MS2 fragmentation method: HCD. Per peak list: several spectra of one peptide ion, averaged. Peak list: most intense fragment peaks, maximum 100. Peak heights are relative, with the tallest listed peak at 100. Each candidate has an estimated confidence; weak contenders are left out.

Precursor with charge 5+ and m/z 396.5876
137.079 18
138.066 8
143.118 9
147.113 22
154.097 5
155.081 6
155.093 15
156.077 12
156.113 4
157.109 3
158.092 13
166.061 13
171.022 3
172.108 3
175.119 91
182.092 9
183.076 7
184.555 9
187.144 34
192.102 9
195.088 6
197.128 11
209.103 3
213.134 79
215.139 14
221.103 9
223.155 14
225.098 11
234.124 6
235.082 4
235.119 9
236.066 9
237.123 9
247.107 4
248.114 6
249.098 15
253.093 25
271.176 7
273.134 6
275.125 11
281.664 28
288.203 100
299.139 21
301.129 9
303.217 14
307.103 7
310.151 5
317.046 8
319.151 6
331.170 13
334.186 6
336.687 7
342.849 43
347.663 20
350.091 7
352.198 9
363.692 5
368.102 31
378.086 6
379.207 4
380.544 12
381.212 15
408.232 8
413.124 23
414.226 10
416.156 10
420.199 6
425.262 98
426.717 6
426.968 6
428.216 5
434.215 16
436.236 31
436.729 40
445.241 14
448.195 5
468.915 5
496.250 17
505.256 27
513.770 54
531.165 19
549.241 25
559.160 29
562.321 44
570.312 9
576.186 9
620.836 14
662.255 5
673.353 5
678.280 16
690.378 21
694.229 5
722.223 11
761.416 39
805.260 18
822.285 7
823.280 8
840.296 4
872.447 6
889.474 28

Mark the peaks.
y1 at 175.119, y2 at 288.203, y3 at 425.262, y3²⁺ at 213.134, y4 at 562.321, y4²⁺ at 281.664, y5 at 690.378, y6 at 761.416, y6²⁺ at 381.212, y7 at 889.474, y7²⁺ at 445.241, y8²⁺ at 513.770, y8³⁺ at 342.849, y9²⁺ at 570.312, y9³⁺ at 380.544, y10²⁺ at 620.836, y10³⁺ at 414.226, b3 at 413.124, b4 at 576.186, b6 at 840.296, y1-H2O at 157.109, y1-NH3 at 158.092, y2-NH3 at 271.176, y3-NH3 at 408.232, y5-NH3 at 673.353, y7-NH3 at 872.447, y7-NH3²⁺ at 436.729, y8-NH3²⁺ at 505.256, b6-H2O at 822.285, TL-CO internal at 187.144, TL-H2O internal at 197.128, TL internal at 215.139, DH-CO internal at 225.098, DH internal at 253.093, HY-CO internal at 273.134, HH internal at 275.125, HY internal at 301.129, TLH-H2O internal at 334.186, TLH internal at 352.198, LHQ internal at 379.207, DHY internal at 416.156

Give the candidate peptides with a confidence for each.
C(cam)DHYYTLHQAQHHLR [0.99]

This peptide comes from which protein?
Replication restart protein PriA (priA, P17888), residues 448 to 462.